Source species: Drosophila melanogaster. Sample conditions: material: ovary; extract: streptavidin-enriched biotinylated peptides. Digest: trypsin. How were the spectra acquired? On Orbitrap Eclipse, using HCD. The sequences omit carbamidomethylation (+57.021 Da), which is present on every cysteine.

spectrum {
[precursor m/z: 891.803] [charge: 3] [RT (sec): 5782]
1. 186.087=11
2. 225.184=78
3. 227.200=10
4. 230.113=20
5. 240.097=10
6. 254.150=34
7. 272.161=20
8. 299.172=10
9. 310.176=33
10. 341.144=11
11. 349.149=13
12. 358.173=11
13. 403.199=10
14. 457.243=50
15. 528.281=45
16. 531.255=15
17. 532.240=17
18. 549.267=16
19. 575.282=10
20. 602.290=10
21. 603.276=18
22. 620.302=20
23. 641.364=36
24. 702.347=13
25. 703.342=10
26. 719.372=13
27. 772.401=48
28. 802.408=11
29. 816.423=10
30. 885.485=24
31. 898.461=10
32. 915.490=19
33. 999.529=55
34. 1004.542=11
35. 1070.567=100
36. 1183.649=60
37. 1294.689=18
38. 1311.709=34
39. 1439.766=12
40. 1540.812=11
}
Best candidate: ASLYNAVTLAETQQLANLMLAFYK
Est. probability: 0.99
Mods: none
Calculated monoisotopic mass: 2672.3884 Da
Share of listed intensity explained: 84%
Backbone bonds with an ion: 17 of 23
Protein match: Phosphoserine aminotransferase (Psat, Q9VAN0)
Organism: Drosophila melanogaster
Neutral mass: 2672.387 Da
Order not fixed by the main ion series: A1-L3, Y4-N5, T8-A10, Y23-K24
Fragment assignments:
186.087: internal NA
230.113: internal TQ
254.150: b3-18
272.161: b3
299.172: internal LAN
310.176: y2
349.149: internal YNA
358.173: internal TQQ
457.243: y3
528.281: y4
531.255: b5-18
532.240: b5-17
549.267: b5
602.290: b6-18
603.276: b6-17
620.302: b6
641.364: y5
702.347: b7-17
719.372: b7
772.401: y6
802.408: b8-18
885.485: y7
915.490: b9-18
999.529: y8
1004.542: b10
1070.567: y9
1183.649: y10
1294.689: y11-17
1311.709: y11
1439.766: y12
1540.812: y13